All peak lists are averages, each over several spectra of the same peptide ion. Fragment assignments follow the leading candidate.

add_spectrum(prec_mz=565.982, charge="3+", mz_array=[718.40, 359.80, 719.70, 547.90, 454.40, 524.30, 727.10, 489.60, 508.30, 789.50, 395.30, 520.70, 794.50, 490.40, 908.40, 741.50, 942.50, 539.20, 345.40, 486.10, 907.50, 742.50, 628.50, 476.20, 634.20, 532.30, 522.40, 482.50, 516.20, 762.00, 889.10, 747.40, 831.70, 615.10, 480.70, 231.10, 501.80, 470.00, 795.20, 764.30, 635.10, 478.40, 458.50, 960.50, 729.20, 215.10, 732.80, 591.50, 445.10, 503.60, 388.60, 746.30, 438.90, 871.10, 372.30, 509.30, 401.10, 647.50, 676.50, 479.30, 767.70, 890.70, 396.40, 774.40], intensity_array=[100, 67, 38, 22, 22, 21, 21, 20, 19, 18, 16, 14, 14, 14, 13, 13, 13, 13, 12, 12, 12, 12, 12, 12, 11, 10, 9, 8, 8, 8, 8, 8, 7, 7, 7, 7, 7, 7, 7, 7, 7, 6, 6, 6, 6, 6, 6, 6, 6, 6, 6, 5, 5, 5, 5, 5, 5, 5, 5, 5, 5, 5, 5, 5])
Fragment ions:
| m/z | ion |
|---|---|
| 718.40 | y6 |
| 359.80 | y6^2 |
| 454.40 | b8^2 |
| 508.30 | y4 |
| 789.50 | y7 |
| 395.30 | y7^2 |
| 794.50 | b7 |
| 741.50 | y13^2 |
| 345.40 | y3 |
| 907.50 | b8 |
| 960.50 | b9-H2O |
| 215.10 | b2 |
| 509.30 | y4 M+1 |
| 676.50 | b12^2 |
Interpretation: TLSYVTEIAPIYGLR [99%]
Mods: none
Elemental formula: C79H126N18O23
Matched intensity: 40%
From protein: Midasin (mdn1, O94248)
Residues: 782-796
Taxon: Schizosaccharomyces pombe

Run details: The origin of the sample is Schizosaccharomyces pombe. Fragmentation by CID. Fragments were measured at unit resolution, so match them within 0.5 m/z.